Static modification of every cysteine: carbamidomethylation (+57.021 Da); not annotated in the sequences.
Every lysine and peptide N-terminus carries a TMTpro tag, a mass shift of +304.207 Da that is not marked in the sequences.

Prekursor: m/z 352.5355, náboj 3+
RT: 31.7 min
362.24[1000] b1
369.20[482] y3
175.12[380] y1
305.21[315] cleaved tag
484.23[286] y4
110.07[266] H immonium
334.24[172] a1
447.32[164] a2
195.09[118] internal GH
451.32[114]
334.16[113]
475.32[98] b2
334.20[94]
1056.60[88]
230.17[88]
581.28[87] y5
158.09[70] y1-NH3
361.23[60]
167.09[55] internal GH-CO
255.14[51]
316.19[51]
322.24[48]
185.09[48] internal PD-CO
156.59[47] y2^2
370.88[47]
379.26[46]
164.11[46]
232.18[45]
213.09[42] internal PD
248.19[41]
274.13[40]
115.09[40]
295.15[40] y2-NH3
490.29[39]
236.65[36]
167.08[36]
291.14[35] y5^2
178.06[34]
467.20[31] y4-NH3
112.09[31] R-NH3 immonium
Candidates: {"GIPDGHR": "99%"}
Elemental formula: C39[13C]7H75N13[15N]2O13
Precursor error: +0.2 ppm
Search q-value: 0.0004
Neutral mass: 1054.585 Da

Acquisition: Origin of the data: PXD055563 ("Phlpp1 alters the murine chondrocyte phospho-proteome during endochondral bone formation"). Sample from Mus musculus. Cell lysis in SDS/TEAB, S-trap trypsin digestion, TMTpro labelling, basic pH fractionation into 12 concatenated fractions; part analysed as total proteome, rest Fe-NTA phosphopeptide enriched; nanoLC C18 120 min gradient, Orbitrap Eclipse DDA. Experimental condition: material: chondrocytes; extract: phosphopeptide enriched (Fe-NTA); fraction: 08. Digestion of the proteins employed trypsin.